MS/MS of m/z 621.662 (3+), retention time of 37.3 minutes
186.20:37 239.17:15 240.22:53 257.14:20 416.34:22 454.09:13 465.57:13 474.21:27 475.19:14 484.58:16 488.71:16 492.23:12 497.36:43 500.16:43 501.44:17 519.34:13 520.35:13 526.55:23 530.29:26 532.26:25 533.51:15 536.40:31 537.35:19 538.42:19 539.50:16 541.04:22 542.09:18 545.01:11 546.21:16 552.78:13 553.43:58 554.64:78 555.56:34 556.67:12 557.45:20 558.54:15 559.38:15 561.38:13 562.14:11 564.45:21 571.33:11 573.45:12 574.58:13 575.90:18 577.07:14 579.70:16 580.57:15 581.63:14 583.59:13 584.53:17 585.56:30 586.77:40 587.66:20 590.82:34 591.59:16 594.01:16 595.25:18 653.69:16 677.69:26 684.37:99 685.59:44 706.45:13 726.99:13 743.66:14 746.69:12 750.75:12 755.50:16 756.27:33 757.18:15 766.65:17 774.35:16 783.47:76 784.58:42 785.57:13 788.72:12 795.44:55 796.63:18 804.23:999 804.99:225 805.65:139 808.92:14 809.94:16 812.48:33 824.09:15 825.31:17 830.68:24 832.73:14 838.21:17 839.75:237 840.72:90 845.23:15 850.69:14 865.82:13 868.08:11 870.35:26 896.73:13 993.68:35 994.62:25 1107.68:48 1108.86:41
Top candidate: [Carbamidomethyl]-KAPGVMDNPLVMHQLR
Estimated confidence: favoured
Other possibilities: K[Carbamidomethyl]APGVMDNPLVMHQLR, outside chance
Protein: Myosin-6 (Myh6, Q02566) | Taxon: Mus musculus
Fragment assignments for the leading candidate: 186.20 b1, 240.22 b2-NH3, 257.14 b2, 416.34 y3, 497.36 y8++, 541.04 b10++, 553.43 y4, 684.37 y5, 783.47 y6, 784.58 y6 isotope, 804.23 y14++, 839.75 y15++, 870.35 b8, 993.68 y8, 994.62 y8 isotope, 1107.68 y9, 1108.86 y9 isotope

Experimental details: Derived from Mus musculus. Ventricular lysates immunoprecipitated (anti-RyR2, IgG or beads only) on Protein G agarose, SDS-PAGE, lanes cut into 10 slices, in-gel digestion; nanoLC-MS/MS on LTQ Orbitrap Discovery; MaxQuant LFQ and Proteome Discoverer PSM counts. Sample details: material: heart ventricle lysate; treatment: IgG isotype control antibody. Enzymatic digestion was performed using trypsin. Fragmentation was carried out by CID, with LTQ Orbitrap Discovery as the instrument. Expect fragment mass errors of up to 0.5 m/z.